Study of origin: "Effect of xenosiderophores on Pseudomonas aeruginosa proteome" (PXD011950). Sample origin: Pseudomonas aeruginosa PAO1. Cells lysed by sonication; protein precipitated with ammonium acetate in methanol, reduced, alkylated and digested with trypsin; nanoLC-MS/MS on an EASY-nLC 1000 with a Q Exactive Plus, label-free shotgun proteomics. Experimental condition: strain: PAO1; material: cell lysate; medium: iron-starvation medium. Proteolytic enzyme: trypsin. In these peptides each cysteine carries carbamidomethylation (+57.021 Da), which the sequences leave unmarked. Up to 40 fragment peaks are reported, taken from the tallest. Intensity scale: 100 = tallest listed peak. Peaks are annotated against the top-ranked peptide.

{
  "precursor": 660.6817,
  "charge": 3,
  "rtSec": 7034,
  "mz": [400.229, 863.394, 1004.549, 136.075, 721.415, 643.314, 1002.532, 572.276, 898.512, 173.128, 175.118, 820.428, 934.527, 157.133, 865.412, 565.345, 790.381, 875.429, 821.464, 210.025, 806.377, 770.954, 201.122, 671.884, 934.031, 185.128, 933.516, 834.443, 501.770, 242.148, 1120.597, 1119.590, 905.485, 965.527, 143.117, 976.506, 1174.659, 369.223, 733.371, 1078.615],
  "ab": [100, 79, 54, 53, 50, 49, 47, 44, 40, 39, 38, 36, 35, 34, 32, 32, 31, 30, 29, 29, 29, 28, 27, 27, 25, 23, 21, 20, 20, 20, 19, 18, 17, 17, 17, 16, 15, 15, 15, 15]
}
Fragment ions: 175.118 y1, 400.229 y3, 572.276 y5, 643.314 y6, 806.377 y7, 863.394 y8, 820.428 b9, 933.516 b10, 1004.549 b11, 1174.659 b13, 157.133 int(LA-CO), 185.128 int(LA), 242.148 int(GLA), 136.075 Y immonium
Peptide candidates:
  GEIHIGGVGLALGYAGDPQR - strong, 90%
Mods: none | Precursor mass error: +0.4 ppm | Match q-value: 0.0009 | Protein match: Pyochelin synthetase PchF (pchF, Q9HWG4) | Position in protein: 854-873 | Species: Pseudomonas aeruginosa | Observed mass: 1979.023 Da | Order not shown by the fragments: G1-G9, G16-D17, P18-Q19